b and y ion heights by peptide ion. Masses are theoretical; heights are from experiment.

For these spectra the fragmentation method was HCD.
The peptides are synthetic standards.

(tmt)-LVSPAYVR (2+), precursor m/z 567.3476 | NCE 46
(175.1190,100.00) (y1)
(274.1874,11.00) (y2)
(303.1739,2.00) (y5++)
(343.2543,77.00) (b1)
(442.3227,60.01) (b2)
(508.2878,4.00) (y4)
(529.3547,91.02) (b3)
(605.3406,23.00) (y5)
(626.4075,4.00) (b4)
(692.3726,18.01) (y6)
(697.4446,62.01) (b5)
(791.4410,16.00) (y7)
(860.5079,7.00) (b6)

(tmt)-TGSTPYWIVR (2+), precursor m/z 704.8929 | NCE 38
(175.1190,100.00) (y1)
(274.1874,15.00) (y2)
(331.2179,30.00) (b1)
(387.2714,9.00) (y3)
(388.2393,10.00) (b2)
(475.2714,22.00) (b3)
(573.3508,8.00) (y4)
(576.3190,64.01) (b4)
(736.4141,4.00) (y5)
(833.4669,27.00) (y6)
(836.4351,85.99) (b6)
(934.5145,6.00) (y7)
(1021.5466,5.00) (y8)
(1022.5145,33.01) (b7)
(1078.5680,22.00) (y9)
(1135.5985,13.00) (b8)
(1234.6670,14.00) (b9)

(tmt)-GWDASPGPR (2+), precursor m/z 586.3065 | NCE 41
(175.1190,13.00) (y1)
(272.1717,8.00) (y2)
(287.1917,20.00) (b1)
(329.1932,3.00) (y3)
(426.2459,33.01) (y4)
(473.2710,12.00) (b2)
(513.2780,10.00) (y5)
(584.3151,99.02) (y6)
(588.2979,100.00) (b3)
(659.3350,42.99) (b4)
(699.3420,11.00) (y7)
(746.3671,49.00) (b5)
(843.4199,2.00) (b6)
(885.4213,6.00) (y8)
(900.4413,15.00) (b7)

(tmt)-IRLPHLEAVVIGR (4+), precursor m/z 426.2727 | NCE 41
(175.1190,33.01) (y1)
(232.1404,32.01) (y2)
(250.1813,7.00) (b2++)
(282.8552,3.00) (b5+++)
(306.7234,3.00) (b3++)
(343.2543,3.00) (b1)
(345.2245,58.98) (y3)
(355.2498,11.00) (b4++)
(363.5641,2.00) (b7+++)
(423.7792,100.00) (b5++)
(444.2929,47.00) (y4)
(480.3212,37.01) (b6++)
(499.3554,6.00) (b2)
(543.3613,8.00) (y5)
(544.8425,95.02) (b7++)
(580.3611,22.00) (b8++)
(612.4395,3.00) (b3)
(614.3984,7.00) (y6)
(709.4922,6.00) (b4)
(743.4410,2.00) (y7)
(846.5511,11.00) (b5)
(1088.6777,1.00) (b7)

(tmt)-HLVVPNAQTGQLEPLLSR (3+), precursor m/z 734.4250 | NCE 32
(175.1190,7.00) (y1)
(240.6602,1.00) (b2++)
(262.1510,8.00) (y2)
(290.1944,5.00) (b3++)
(293.1896,2.00) (y5++)
(339.7286,6.00) (b4++)
(367.2291,10.00) (b1)
(375.2350,4.00) (y3)
(388.2550,2.00) (b5++)
(445.2765,8.00) (b6++)
(480.3132,20.00) (b2)
(480.7950,11.00) (b7++)
(488.3191,1.00) (y4)
(544.8243,5.00) (b8++)
(579.3816,49.00) (b3)
(585.3719,50.98) (y5)
(595.3481,4.00) (b9++)
(623.8589,3.00) (b10++)
(678.4500,100.00) (b4)
(687.8882,3.00) (b11++)
(714.4145,24.00) (y6)
(744.4302,2.00) (b12++)
(762.4125,3.00) (y14++)
(808.9515,1.00) (b13++)
(827.4985,23.00) (y7)
(889.5457,7.00) (b6)
(955.5571,8.00) (y8)
(960.5828,9.00) (b7)
(1012.5786,30.00) (y9)
(1088.6414,4.00) (b8)
(1113.6262,26.00) (y10)
(1241.6848,6.00) (y11)
(1312.7219,4.00) (y12)
(1426.7649,1.00) (y13)
(1523.8176,2.00) (y14)

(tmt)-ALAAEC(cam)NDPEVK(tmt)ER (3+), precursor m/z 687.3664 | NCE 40
(175.1190,17.00) (y1)
(301.2073,25.00) (b1)
(304.1616,2.00) (y2)
(331.2133,1.00) (y3++)
(380.7476,10.00) (y4++)
(414.2914,21.00) (b2)
(485.3285,25.00) (b3)
(493.7953,100.00) (y6++)
(556.3656,20.00) (b4)
(661.4194,2.00) (y3)
(685.4082,17.00) (b5)
(688.3455,2.00) (y9++)
(752.8668,1.00) (y10++)
(760.4879,4.00) (y4)
(788.3854,1.00) (y11++)
(823.9039,2.00) (y12++)
(845.4388,4.00) (b6)
(880.4459,1.00) (y13++)
(889.5305,2.00) (y5)
(943.4901,2.00) (b13++)
(959.4818,4.00) (b7)
(986.5832,22.00) (y6)
(1074.5087,24.00) (b8)
(1101.6101,1.00) (y7)
(1215.6531,2.00) (y8)
(1375.6837,2.00) (y9)
(1504.7263,1.00) (y10)
(1575.7634,1.00) (y11)

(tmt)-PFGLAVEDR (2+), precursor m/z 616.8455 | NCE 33
(175.1190,100.00) (y1)
(290.1459,81.01) (y2)
(327.2230,1.00) (b1)
(419.1885,3.00) (y3)
(474.2914,12.00) (b2)
(518.2569,3.00) (y4)
(531.3129,14.00) (b3)
(644.3969,26.00) (b4)
(702.3781,4.00) (y6)
(715.4340,42.99) (b5)
(759.3995,12.00) (y7)
(814.5024,24.00) (b6)
(906.4680,8.00) (y8)
(943.5450,30.00) (b7)
(1058.5720,37.01) (b8)

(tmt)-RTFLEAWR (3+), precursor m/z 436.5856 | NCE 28
(175.1190,58.98) (y1)
(193.6393,18.01) (b1++)
(216.6213,1.00) (y3++)
(244.1631,13.00) (b2++)
(317.6974,10.00) (b3++)
(337.6847,2.00) (y5++)
(361.1983,20.00) (y2)
(374.2394,10.00) (b4++)
(386.2713,2.00) (b1)
(432.2354,73.00) (y3)
(438.7607,74.02) (b5++)
(474.2792,58.98) (b6++)
(561.2780,100.00) (y4)
(567.3189,28.00) (b7++)
(634.3874,2.00) (b3)
(674.3621,37.01) (y5)
(747.4715,2.00) (b4)
(821.4304,20.00) (y6)
(876.5141,14.00) (b5)
(922.4781,12.00) (y7)
(947.5512,18.99) (b6)

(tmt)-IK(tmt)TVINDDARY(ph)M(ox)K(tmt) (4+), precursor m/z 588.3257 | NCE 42
(343.2543,15.00) (b1)
(350.7597,14.00) (b2++)
(376.2757,37.99) (y1)
(401.2836,37.01) (b3++)
(450.8178,58.01) (b4++)
(461.7246,1.00) (y4++)
(497.2431,34.01) (y5++)
(507.3598,29.00) (b5++)
(528.9873,9.00) (b10+++)
(554.7566,3.00) (y6++)
(564.3813,16.00) (b6++)
(609.9972,1.00) (b11+++)
(621.8947,45.00) (b7++)
(679.4082,100.00) (b8++)
(714.9268,10.00) (b9++)
(766.3408,2.00) (y3)
(775.3678,3.00) (y10++)
(801.5599,2.00) (b3)
(900.6282,2.00) (b4)
(988.0098,6.00) (b12++)
(1013.7123,1.00) (b5)

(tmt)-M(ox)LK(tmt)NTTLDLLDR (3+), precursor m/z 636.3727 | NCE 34
(175.1190,100.00) (y1)
(290.1459,3.00) (y2)
(377.2056,4.00) (b1)
(403.2299,3.00) (y3)
(424.2774,5.00) (b3++)
(481.2989,6.00) (b4++)
(490.2897,2.00) (b2)
(516.3140,72.02) (y4)
(531.8228,3.00) (b5++)
(582.3466,7.00) (b6++)
(638.8886,4.00) (b7++)
(696.4020,37.01) (b8++)
(709.4142,10.00) (y10++)
(744.4250,7.00) (y6)
(752.9441,10.00) (b9++)
(765.9563,11.00) (y11++)
(866.9996,12.00) (b11++)
(946.5204,3.00) (y8)
(1060.5634,3.00) (y9)

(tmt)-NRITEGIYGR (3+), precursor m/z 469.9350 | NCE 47
(175.1190,100.00) (y1)
(198.1055,1.02) (y3++)
(232.1404,34.69) (y2)
(250.6608,36.74) (b2++)
(307.2028,2.04) (b3++)
(344.2131,48.97) (b1)
(357.7266,7.14) (b4++)
(395.2037,54.10) (y3)
(422.2479,27.54) (b5++)
(450.7587,59.18) (b6++)
(500.3142,5.10) (b2)
(507.3007,4.08) (b7++)
(508.2878,9.19) (y4)
(532.7960,1.02) (y9++)
(565.3093,51.03) (y5)
(617.3431,2.04) (b9++)
(694.3519,16.32) (y6)
(795.3995,23.47) (y7)
(843.4886,4.08) (b5)
(900.5101,9.19) (b6)
(908.4836,8.16) (y8)

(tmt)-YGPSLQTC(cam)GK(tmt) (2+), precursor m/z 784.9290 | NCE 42
(376.2757,37.99) (y1)
(393.2336,100.00) (b1)
(433.2972,64.01) (y2)
(450.2550,85.99) (b2)
(547.3077,7.00) (b3)
(593.3278,72.02) (y3)
(634.3398,79.00) (b4)
(694.3755,79.00) (y4)
(747.4238,36.01) (b5)
(822.4341,37.99) (y5)
(875.4824,36.01) (b6)
(935.5182,17.00) (y6)
(976.5301,4.00) (b7)
(1022.5502,14.00) (y7)
(1119.6029,17.00) (y8)
(1176.6244,26.00) (y9)

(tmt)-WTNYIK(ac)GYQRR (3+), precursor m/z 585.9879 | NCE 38
(166.1137,2.00) (y2++)
(175.1190,62.99) (y1)
(311.6746,3.00) (y4++)
(331.2201,3.00) (y2)
(340.1854,9.00) (y5++)
(416.2495,20.00) (b1)
(425.2381,11.00) (y6++)
(459.2786,3.00) (y3)
(481.7802,5.00) (y7++)
(517.2972,20.00) (b2)
(539.3002,2.00) (b6++)
(563.3118,7.00) (y8++)
(620.3333,11.00) (y9++)
(622.3420,2.00) (y4)
(631.3401,100.00) (b3)
(649.3425,1.00) (b8++)
(670.8571,20.00) (y10++)
(679.3634,12.00) (y5)
(791.4224,12.00) (b10++)
(794.4034,60.99) (b4)
(849.4689,11.00) (y6)
(907.4875,16.00) (b5)
(962.5530,3.00) (y7)
(1077.5930,2.00) (b6)
(1134.6145,2.00) (b7)

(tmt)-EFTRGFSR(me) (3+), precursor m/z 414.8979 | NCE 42
(189.1346,66.99) (y1)
(212.1212,2.00) (y3++)
(276.1666,34.01) (y2)
(318.6824,7.00) (y5++)
(359.2128,100.00) (b1)
(369.2063,6.00) (y6++)
(382.2186,6.00) (b4++)
(410.7294,3.00) (b5++)
(423.2350,11.00) (y3)
(442.7405,17.00) (y7++)
(480.2565,54.98) (y4)
(506.2812,29.00) (b2)
(527.7796,1.00) (b7++)
(607.3289,6.00) (b3)